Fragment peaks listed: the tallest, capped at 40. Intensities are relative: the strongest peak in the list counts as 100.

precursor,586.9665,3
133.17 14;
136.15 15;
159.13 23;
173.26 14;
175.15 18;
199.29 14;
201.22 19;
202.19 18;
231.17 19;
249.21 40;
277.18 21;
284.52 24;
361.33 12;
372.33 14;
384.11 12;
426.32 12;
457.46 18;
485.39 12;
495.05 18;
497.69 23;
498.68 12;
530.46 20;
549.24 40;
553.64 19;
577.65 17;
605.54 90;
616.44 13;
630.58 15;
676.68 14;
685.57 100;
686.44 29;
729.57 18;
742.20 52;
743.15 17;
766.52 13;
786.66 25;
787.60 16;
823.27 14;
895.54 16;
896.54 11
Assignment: EFLC[Carbamidomethyl]SQVEHVLLER
How sure: 99%
Close rivals: n/a
Modifications: carbamidomethylation on C4; Monoisotopic mass: 1757.8771 Da; Bonds covered: 7 of 13; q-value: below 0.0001; Neutral mass: 1757.878 Da; Stretches of unproven order: E1-F2, S5-V7, H9-V10, L11-E13
Annotation: [(685.57, "y11++"), (605.54, "y10++"), (742.20, "y12++"), (249.21, "a2"), (497.69, "y8++ or b8++"), (277.18, "b2"), (530.46, "y4"), (457.46, "y11+++"), (175.15, "y1"), (895.54, "y7"), (372.33, "b3-H2O"), (766.52, "y6"), (896.54, "y7 iso1")]

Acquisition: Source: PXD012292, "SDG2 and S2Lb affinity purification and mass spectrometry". The specimen is from Arabidopsis thaliana. Conditions of this sample: material: seedlings; time: 10 days old. The peptides result from digestion with trypsin. Measurements were performed with Orbitrap Fusion as the instrument. Fragment tolerance: 0.5 m/z.